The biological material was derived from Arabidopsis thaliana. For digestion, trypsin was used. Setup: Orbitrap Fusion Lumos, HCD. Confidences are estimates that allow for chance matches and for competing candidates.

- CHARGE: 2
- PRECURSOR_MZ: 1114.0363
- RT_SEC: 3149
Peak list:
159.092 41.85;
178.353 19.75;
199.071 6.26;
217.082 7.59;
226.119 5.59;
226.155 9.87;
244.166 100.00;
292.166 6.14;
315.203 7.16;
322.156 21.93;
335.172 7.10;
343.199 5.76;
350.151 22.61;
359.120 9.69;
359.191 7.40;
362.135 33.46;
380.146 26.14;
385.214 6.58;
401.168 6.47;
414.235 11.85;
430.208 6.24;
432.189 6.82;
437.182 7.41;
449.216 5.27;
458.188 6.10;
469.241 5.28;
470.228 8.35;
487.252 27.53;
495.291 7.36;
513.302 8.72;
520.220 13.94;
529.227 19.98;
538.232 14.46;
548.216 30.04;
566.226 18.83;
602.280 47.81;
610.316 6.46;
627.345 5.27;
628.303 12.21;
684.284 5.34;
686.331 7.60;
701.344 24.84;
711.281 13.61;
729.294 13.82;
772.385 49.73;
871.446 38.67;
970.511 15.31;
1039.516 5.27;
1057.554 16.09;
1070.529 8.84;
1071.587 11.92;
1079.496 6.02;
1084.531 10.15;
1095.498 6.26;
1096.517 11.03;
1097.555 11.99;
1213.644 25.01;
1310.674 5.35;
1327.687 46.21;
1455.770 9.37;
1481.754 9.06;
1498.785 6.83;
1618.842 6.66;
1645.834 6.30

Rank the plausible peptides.
1. ESYWYK[+43.0058]NVGSVVAVDQDPK [0.90]

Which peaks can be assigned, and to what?
244.17 y2; 772.39 y7; 602.28 y5; 1327.69 y13; 159.09 imm(W); 871.45 y8; 362.14 b3-H2O; 548.22 b4-H2O; 487.25 y4; 380.15 b3; 1213.64 y12; 701.34 y6; 350.15 int. YW; 322.16 int. YW-CO; 566.23 b4; 1057.55 y10; 538.23 a4; 729.29 b5; 711.28 b5-H2O; 1097.56 y11-NH3; 226.16 y2-H2O; 359.12 int. DQD; 1481.75 y14-NH3; 470.23 y4-NH3; 217.08 b2; 437.18 int. SYW; 359.19 y3; 335.17 int. YK[+43.0058]; 1498.79 y14; 199.07 b2-H2O; 1095.50 b8-H2O; 458.19 int. VDQD; 343.20 int. VGSV; 469.24 y4-H2O; 449.22 int. YK[+43.0058]N